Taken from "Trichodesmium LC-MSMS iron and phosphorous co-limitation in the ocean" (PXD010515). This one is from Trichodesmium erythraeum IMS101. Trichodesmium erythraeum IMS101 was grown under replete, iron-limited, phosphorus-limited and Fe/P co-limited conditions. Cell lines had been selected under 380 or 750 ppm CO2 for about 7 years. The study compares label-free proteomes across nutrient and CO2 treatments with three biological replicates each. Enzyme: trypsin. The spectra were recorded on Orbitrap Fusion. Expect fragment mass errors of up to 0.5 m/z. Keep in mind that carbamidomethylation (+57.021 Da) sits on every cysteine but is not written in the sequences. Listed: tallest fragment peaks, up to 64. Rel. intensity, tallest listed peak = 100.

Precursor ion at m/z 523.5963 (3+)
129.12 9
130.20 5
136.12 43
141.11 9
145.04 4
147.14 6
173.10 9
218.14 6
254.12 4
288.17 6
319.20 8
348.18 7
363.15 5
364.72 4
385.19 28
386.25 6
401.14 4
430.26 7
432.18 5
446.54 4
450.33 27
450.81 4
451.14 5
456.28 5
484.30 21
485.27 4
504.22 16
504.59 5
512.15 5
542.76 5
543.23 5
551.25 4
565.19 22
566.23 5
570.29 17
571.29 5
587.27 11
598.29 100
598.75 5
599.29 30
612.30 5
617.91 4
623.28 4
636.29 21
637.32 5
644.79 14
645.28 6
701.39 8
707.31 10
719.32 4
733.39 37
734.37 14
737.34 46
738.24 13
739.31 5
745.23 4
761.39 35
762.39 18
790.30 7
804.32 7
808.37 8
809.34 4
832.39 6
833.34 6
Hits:
  RVEVNYATADMTAK: 99%
Mods: none; Molecular formula: C66H109N19O23S; Theoretical neutral mass: 1567.7664 Da; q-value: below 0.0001; Source protein: Na-Ca exchanger/integrin-beta4 (Tery_0666, Q118G9); Organism: Trichodesmium erythraeum; Observed mass: 1567.767 Da; Stretches of unproven order: V2-E3
Ion assignments: b5 = 598.29; y7 = 737.34; imm(Y) = 136.12; a6 = 733.39; b6 = 761.39; b3 = 385.19; y4 = 450.33; y5 = 565.19; b4 = 484.30; y6 = 636.29; b6 isotope = 762.39; a5 = 570.29; y7 isotope = 738.24; y13++ = 707.31; a1 or y1-H2O = 129.12; y3 = 319.20; y8 = 808.37; y1 = 147.14; b7 = 832.39; y2 = 218.14; b3 isotope = 386.25; y10++ = 543.23; y4-H2O = 432.18; y5 isotope = 566.23; y6 isotope = 637.32; b4 isotope = 485.27; y7-H2O = 719.32; y8 isotope = 809.34